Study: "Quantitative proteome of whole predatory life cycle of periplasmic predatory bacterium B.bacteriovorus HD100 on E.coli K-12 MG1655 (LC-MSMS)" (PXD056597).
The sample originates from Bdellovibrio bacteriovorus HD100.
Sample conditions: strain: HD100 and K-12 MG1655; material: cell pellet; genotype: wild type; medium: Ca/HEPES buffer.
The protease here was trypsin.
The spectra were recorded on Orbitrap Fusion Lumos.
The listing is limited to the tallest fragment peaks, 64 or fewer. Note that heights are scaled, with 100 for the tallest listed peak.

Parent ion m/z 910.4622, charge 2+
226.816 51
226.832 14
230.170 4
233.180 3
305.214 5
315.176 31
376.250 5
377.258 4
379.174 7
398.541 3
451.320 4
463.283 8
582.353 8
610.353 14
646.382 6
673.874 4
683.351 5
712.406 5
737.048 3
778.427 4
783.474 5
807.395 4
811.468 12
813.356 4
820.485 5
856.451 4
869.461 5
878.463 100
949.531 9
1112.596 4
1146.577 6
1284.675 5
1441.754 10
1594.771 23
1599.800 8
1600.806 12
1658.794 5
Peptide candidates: {"[TMTpro]-GTFPLEYTLDGM[Oxidation]R": 0.99}
Theoretical neutral mass: 1818.9147 Da
Precursor error: -2.7 ppm
Intensity explained: 52%
Protein match: Phosphoglucosamine mutase (glmM, Q6MLS4)
Position in protein: 174-186
Taxon: Bdellovibrio bacteriovorus
Residues whose order the peaks leave open: G1-T2, P4-L5, T8-D10, G11-R13
Marked peaks:
- y3, 379.174
- b2, 463.283
- b3, 610.353
- b5, 820.485
- b6, 949.531
- b7, 1112.596
- b10, 1441.754
- y3-CH4SO, 315.176
- y7-CH4SO, 807.395
- y10-CH4SO, 1146.577
- a3, 582.353
- precursor-CH4SO²⁺, 878.463
- intact tag, 305.214